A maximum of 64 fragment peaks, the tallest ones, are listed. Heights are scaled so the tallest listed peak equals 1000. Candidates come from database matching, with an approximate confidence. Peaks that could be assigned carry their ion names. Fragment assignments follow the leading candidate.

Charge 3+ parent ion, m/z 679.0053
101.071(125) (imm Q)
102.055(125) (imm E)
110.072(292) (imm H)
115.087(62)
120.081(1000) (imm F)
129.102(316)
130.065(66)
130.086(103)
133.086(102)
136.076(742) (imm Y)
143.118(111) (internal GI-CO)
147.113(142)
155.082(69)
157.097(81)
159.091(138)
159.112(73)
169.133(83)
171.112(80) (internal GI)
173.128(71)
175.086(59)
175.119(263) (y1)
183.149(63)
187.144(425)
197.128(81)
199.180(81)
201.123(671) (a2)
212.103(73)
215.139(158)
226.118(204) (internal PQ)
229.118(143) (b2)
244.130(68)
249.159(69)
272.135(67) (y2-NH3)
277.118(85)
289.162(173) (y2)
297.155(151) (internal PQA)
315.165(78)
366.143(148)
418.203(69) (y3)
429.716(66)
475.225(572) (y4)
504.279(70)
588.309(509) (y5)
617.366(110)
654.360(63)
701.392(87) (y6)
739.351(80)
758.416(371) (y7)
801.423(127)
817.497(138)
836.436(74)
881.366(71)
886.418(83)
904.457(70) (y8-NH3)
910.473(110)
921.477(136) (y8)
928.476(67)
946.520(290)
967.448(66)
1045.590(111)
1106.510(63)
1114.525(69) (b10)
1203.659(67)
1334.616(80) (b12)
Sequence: DIPQAHGTFFYGIIGENR
Est. probability: 99%
Next best: none
PTMs: none
Elemental formula: C93H135N25O27
Monoisotopic mass: 2033.9959 Da
Mass error: -0.9 ppm
Intensity explained: 58%
Bonds covered: 9 of 17
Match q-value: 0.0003
Residues whose order the peaks leave open: D1-I2, P3-F10

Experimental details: Species: Drosophila melanogaster. The peptides come from proteins digested with trypsin. Recorded with HCD fragmentation (instrument: Q Exactive).